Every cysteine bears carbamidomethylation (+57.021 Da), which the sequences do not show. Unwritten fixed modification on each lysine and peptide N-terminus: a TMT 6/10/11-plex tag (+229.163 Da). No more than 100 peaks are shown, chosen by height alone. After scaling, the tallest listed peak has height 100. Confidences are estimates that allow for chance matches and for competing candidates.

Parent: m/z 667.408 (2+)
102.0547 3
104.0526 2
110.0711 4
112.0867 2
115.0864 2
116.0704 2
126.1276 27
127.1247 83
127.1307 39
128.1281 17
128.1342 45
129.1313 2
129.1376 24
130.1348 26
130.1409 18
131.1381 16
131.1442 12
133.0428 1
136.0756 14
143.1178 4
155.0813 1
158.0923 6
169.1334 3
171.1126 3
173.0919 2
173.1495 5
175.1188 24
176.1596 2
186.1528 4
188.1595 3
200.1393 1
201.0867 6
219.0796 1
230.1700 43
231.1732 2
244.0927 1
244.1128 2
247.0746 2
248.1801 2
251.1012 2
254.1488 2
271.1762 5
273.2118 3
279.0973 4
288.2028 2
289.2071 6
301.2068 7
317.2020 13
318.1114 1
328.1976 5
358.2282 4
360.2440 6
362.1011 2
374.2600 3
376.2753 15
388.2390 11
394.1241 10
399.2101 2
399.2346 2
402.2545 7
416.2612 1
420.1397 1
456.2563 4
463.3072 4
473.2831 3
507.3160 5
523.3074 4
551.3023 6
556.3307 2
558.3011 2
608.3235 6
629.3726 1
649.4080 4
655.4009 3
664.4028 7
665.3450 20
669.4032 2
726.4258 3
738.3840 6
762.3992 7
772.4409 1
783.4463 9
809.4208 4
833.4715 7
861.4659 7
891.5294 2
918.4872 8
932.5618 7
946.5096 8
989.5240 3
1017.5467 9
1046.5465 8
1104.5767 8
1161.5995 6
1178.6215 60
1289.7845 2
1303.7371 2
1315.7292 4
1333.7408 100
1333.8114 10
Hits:
  ATPSVSVSK | 90%
Elemental formula: C53[13C]8H106N12[15N]2O18
Calculated monoisotopic mass: 1332.8019 Da
Intensity explained: 45%
Backbone bonds with an ion: 6 of 8
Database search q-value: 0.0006
Source protein: Lipopolysaccharide-responsive and beige-like anchor protein (LRBA, P50851)
Protein positions: 1666-1674
Species: Homo sapiens
Peak identities: reporter ion at 127.12, reporter ion at 128.13, cleaved tag at 230.17, reporter ion at 127.13, reporter ion at 126.13, reporter ion at 130.13, reporter ion at 129.14, reporter ion at 130.14, reporter ion at 128.13, reporter ion at 131.14, y1 at 376.28, reporter ion at 131.14, precursor at 1333.81, b1 at 301.21, b2 at 402.25, y7 at 932.56, y4 at 649.41, y2 at 463.31, a1 at 273.21, a2 at 374.26, cleaved tag isotope at 231.17, reporter ion at 129.13, b6 at 772.44

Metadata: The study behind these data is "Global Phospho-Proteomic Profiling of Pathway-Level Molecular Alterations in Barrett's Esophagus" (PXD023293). Sample from Homo sapiens. Experimental condition: material: esophageal biopsy; multiplexed: Barrett's esophagus, paired adjacent normal and non-Barrett's control biopsies. Protease: trypsin. Instrument = Q Exactive HF-X. Note that fragments of known charge are reported as if singly charged.